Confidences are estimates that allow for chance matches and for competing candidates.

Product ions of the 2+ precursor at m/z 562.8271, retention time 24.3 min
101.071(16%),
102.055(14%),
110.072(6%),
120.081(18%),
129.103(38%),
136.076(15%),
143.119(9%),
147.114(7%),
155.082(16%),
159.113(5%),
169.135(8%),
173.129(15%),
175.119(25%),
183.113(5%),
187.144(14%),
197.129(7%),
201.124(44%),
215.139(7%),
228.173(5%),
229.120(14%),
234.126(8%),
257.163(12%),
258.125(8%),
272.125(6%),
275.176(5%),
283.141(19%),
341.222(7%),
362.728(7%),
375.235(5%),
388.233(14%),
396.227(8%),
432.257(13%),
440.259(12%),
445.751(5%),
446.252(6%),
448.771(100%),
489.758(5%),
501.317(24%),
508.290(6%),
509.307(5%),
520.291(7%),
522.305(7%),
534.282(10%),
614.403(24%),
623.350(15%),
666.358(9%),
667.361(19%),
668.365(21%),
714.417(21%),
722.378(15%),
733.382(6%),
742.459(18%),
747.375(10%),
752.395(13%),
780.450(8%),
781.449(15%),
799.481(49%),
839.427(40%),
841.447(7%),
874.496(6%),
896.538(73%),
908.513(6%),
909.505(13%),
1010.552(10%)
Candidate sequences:
- VEPGQLINVR, 0.99
Molecular formula: C49H85N15O15; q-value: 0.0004; Order not shown by the fragments: V1-E2, N8-V9
What each peak is:
101.071(16%) Q immonium,
102.055(14%) E immonium,
110.072(6%) ?,
120.081(18%) ?,
129.103(38%) ?,
136.076(15%) ?,
143.119(9%) ?,
147.114(7%) ?,
155.082(16%) int PG,
159.113(5%) ?,
169.135(8%) ?,
173.129(15%) ?,
175.119(25%) y1,
183.113(5%) ?,
187.144(14%) ?,
197.129(7%) ?,
201.124(44%) a2,
215.139(7%) ?,
228.173(5%) ?,
229.120(14%) b2,
234.126(8%) ?,
257.163(12%) y2-17,
258.125(8%) ?,
272.125(6%) ?,
275.176(5%) ?,
283.141(19%) int PGQ,
341.222(7%) int LIN,
362.728(7%) ?,
375.235(5%) ?,
388.233(14%) y3,
396.227(8%) int PGQL,
432.257(13%) ?,
440.259(12%) y8-17^2,
445.751(5%) ?,
446.252(6%) ?,
448.771(100%) y8^2,
489.758(5%) ?,
501.317(24%) y4,
508.290(6%) ?,
509.307(5%) int PGQLI,
520.291(7%) ?,
522.305(7%) ?,
534.282(10%) ?,
614.403(24%) y5,
623.350(15%) ?,
666.358(9%) ?,
667.361(19%) ?,
668.365(21%) ?,
714.417(21%) ?,
722.378(15%) ?,
733.382(6%) ?,
742.459(18%) y6,
747.375(10%) ?,
752.395(13%) ?,
780.450(8%) ?,
781.449(15%) ?,
799.481(49%) y7,
839.427(40%) ?,
841.447(7%) ?,
874.496(6%) ?,
896.538(73%) y8,
908.513(6%) ?,
909.505(13%) ?,
1010.552(10%) ?
Looks chimeric with: GGGLSETFTVR (2+, m/z 562.29): y3 375.235, y4 522.305, y5 623.350, y6 752.395, y7 839.427

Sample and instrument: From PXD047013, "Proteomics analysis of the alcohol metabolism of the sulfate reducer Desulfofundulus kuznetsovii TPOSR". Sample: Desulfofundulus sp. TPOSR. The sample: strain: TPOSR (DSM 110707); genome: GCF_011393055.1; material: cells; treatment: lactate (20 mM) as electron donor; time: mid-exponential phase. Protein cleavage by trypsin. MS2 spectra: HCD, acquired on Orbitrap Exploris 480.